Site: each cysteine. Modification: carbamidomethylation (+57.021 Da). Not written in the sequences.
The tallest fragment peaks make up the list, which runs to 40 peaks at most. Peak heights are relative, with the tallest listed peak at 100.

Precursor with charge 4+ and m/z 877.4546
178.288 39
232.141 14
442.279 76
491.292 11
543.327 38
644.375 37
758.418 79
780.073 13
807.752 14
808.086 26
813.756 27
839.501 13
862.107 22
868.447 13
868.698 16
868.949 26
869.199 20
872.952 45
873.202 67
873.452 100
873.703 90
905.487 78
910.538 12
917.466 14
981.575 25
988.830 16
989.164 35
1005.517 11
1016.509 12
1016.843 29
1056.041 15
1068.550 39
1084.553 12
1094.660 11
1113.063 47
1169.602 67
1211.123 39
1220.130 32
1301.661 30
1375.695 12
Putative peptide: KQLVAEGIAAIQCGAFHNTTGGLTYFNTTPLGR (prob. 0.99)
Modifications: only the fixed ones; Molecular formula: C155H244N44O47S; Theoretical neutral mass: 3505.7776 Da; Share of listed intensity explained: 82%; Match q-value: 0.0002; Measured neutral mass: 3505.789 Da; Order taken from the database: K1-I8, Q12-T19, P30-L31, G32-R33
Fragment ions:
232.141,y2
442.279,y4
543.327,y5
644.375,y6
758.418,y7
905.487,y8
1068.550,y9
1169.602,y10
839.501,b8
910.538,b9
981.575,b10
491.292,b10^2
1094.660,b11
1005.517,b19^2
1056.041,b20^2
1084.553,b21^2
1113.063,b22^2
780.073,b23^3
1220.130,b24^2
813.756,b24^3
1301.661,b25^2
988.830,b28^3
1211.123,b24-H2O^2
872.952,p-H2O^4
873.202,p-NH3^4
873.452,p-NH3^4 isotope
873.703,p-NH3^4 2nd isotope
989.164,b28^3 isotope

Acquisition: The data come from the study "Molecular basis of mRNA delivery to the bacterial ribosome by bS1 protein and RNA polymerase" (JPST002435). Organism(s): Escherichia coli. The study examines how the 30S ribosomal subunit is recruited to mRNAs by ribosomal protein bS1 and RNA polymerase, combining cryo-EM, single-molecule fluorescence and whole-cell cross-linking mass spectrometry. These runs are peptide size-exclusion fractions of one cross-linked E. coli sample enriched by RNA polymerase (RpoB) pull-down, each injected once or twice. Sample conditions: fraction: peptide SEC fraction 6. Enzyme: trypsin. MS/MS on Orbitrap Fusion Lumos, fragmentation by HCD.